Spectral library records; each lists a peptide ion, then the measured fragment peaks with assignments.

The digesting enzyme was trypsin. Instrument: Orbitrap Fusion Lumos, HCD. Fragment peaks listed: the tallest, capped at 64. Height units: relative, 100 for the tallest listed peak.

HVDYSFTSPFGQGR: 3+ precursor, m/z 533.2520
110.071	15	immonium H
120.080	66	immonium F
129.102	16	?
136.075	26	immonium Y
147.112	14	?
149.044	8	?
167.055	13	?
167.081	13	?
171.076	11	?
175.119	13	y1
183.113	11	?
185.092	10	?
185.164	56	?
200.139	24	?
201.123	15	?
209.139	11	a2
213.159	53	?
217.097	7	?
217.133	14	?
221.084	24	?
225.042	26	?
228.134	9	?
233.094	13	?
233.165	9	?
237.134	20	b2
239.095	63	?
250.118	14	?
261.089	8	?
262.118	16	?
272.173	7	?
276.155	7	?
295.103	10	?
299.061	26	?
319.703	7	?
331.174	38	y6++
352.162	10	b3
369.122	8	?
375.202	9	?
402.703	7	?
416.685	8	b7-H2O++
417.220	46	y4
428.261	26	?
515.228	8	b4
564.288	49	y5
584.246	24	b5-H2O
586.319	11	?
590.324	13	?
602.256	26	b5
603.369	11	?
638.397	100	?
661.341	91	y6
689.393	12	?
690.399	35	?
731.313	7	b6-H2O
748.372	16	y7
749.323	12	b6
753.424	19	?
803.404	9	?
803.487	7	?
804.489	13	?
832.360	9	b7-H2O
836.461	14	?
837.463	25	?
852.492	19	?
Probability: 0.99

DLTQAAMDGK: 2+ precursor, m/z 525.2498
84.044	4	immonium Q-NH3
84.081	13	immonium K-NH3
86.096	14	immonium L/I
88.039	4	a1
101.071	4	immonium Q
104.053	3	immonium M
110.071	33	?
119.081	6	?
120.080	2	?
129.102	22	y1-H2O
130.086	11	y1-NH3
136.075	3	?
141.102	3	?
147.112	17	y1
175.119	4	?
183.112	6	?
186.123	5	y2-H2O
187.107	2	y2-NH3
195.076	6	?
201.123	100	a2
204.134	34	y2
212.103	5	int(TQ-H2O)
226.118	5	?
229.118	31	b2
230.113	17	int(TQ)
244.129	3	?
244.165	3	?
257.139	12	?
262.139	13	?
277.118	3	?
283.140	3	?
284.160	5	?
285.134	15	?
301.150	7	y3-H2O
309.155	3	?
312.155	7	b3-H2O
319.161	18	y3
329.182	4	?
330.165	6	b3
351.665	5	y7-H2O++
372.155	8	?
375.223	3	?
396.166	5	?
402.189	3	y8-H2O++
402.683	2	y8-NH3++
406.160	4	?
414.178	2	?
432.191	2	y4-H2O
440.213	3	b4-H2O
450.201	13	y4
499.197	2	?
503.227	2	y5-H2O
506.264	3	?
507.732	3	?
521.238	21	y5
543.219	7	?
592.275	44	y6
674.259	7	?
702.323	4	y7-H2O
703.308	13	y7-NH3
720.333	8	y7
764.348	5	?
821.381	14	y8
911.416	6	?
Probability: 0.99

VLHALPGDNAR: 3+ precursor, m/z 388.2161
84.044	7	?
84.080	19	?
86.096	37	immonium L/I
110.071	28	immonium H
111.044	7	?
115.086	9	?
120.080	36	?
129.054	20	?
129.102	48	?
130.086	16	?
136.075	27	?
138.054	11	?
143.117	8	?
147.065	15	?
147.112	27	?
149.044	7	?
155.081	10	?
158.092	13	y1-NH3
167.055	20	?
169.133	40	?
171.112	11	?
173.092	8	?
175.118	46	y1
185.164	13	a2
197.128	16	?
209.103	17	?
217.133	21	?
218.149	15	?
223.063	7	?
223.106	8	?
225.042	14	?
227.039	23	?
240.095	13	?
241.092	14	?
245.128	11	?
246.155	6	y2
246.181	7	?
251.150	9	?
253.675	11	?
288.204	7	?
299.061	24	?
300.061	40	?
301.058	10	?
302.058	9	?
304.175	8	?
314.181	23	?
322.187	12	int(LHA)
332.133	25	?
350.218	24	b3
355.069	8	?
359.240	10	?
360.198	19	y3
370.882	11	?
374.214	8	?
390.171	7	?
421.255	16	b4
431.235	100	?
475.225	9	y4
507.304	7	?
527.328	7	?
530.303	60	?
532.247	33	y5
627.353	9	?
629.294	7	y6
Probability: 0.99

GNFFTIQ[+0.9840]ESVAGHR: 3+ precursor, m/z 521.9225
120.080	100	immonium F
127.050	6	?
129.102	4	?
130.086	3	?
143.118	52	?
147.112	6	?
155.045	5	b2-NH3
171.113	15	?
172.071	13	b2
175.119	9	y1
187.144	16	?
215.139	8	?
221.128	3	?
229.118	3	?
231.112	3	?
233.629	7	?
243.134	4	?
249.123	11	?
260.197	6	?
267.149	35	?
273.159	7	?
274.118	10	?
277.118	6	?
295.144	7	?
299.061	5	?
301.059	5	?
312.177	3	y2
317.145	4	?
318.181	8	?
319.140	4	b3
331.234	3	?
369.199	13	y3
421.187	8	?
432.281	3	?
433.709	3	y8-H2O++
436.241	3	?
440.236	20	y4
466.251	11	?
479.297	3	?
499.257	4	y9++
512.288	4	?
519.314	3	?
530.297	3	?
537.288	7	?
539.304	5	y5
549.780	4	y10++
576.335	43	?
577.337	46	?
617.327	5	?
618.332	5	?
626.336	14	y6
652.315	8	?
678.368	3	?
723.402	21	?
724.405	43	?
747.378	3	?
755.378	13	y7
764.391	3	?
765.399	6	?
870.471	8	?
871.473	38	?
884.420	20	y8
894.441	3	?
997.504	4	y9
Probability: 0.99